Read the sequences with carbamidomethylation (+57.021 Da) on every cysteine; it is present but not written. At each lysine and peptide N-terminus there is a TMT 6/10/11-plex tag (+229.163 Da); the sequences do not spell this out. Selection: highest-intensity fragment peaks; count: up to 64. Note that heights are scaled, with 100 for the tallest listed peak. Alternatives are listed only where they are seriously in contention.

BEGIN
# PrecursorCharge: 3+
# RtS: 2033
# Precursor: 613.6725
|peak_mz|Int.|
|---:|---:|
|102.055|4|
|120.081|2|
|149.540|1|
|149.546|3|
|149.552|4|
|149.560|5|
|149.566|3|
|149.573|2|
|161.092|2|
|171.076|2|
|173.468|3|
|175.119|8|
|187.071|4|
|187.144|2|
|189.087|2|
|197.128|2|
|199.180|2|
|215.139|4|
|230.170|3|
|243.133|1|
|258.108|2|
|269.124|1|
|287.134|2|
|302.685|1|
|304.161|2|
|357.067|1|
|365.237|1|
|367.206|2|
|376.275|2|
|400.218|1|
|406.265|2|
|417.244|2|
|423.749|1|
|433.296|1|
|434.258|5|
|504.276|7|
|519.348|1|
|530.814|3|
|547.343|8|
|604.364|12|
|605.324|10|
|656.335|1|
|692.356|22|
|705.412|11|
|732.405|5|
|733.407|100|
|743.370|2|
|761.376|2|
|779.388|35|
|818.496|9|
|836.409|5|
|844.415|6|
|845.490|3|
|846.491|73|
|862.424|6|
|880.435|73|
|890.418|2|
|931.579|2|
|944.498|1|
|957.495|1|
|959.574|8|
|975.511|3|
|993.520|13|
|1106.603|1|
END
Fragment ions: 175.119 = y1, 304.161 = y2, 417.244 = y3, 504.276 = y4, 605.324 = y5, 692.356 = y6, 779.388 = y7, 880.435 = y8, 993.520 = y9, 1106.603 = y10, 434.258 = b2, 547.343 = b3, 604.364 = b4, 733.407 = b5, 846.491 = b6, 959.574 = b7, 287.134 = y2-NH3, 400.218 = y3-NH3, 761.376 = y7-H2O, 862.424 = y8-H2O, 975.511 = y9-H2O, 406.265 = a2, 519.348 = a3, 705.412 = a5, 818.496 = a6, 931.579 = a7, 161.092 = int. TS-CO, 171.076 = int. TS-H2O, 187.071 = int. GE, 187.144 = int. IT-CO, 189.087 = int. TS, 197.128 = int. IT-H2O, 215.139 = int. IT, 243.133 = int. EL, 102.055 = immonium E, 120.081 = immonium F, 230.170 = cleaved tag
First choice: GFLGELITSSTSLER, confident
PTMs: only the fixed ones | Elemental formula: C78[13C]4H136N19[15N]O27 | Precursor mass error: -1.7 ppm | Matched intensity: 87% | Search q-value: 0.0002 | Residues whose order the peaks leave open: G1-F2

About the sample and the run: The sample comes from Thermochaetoides thermophila. Peptides were produced with trypsin as the protease. The instrument in this experiment was Q Exactive Plus; ions were fragmented by HCD.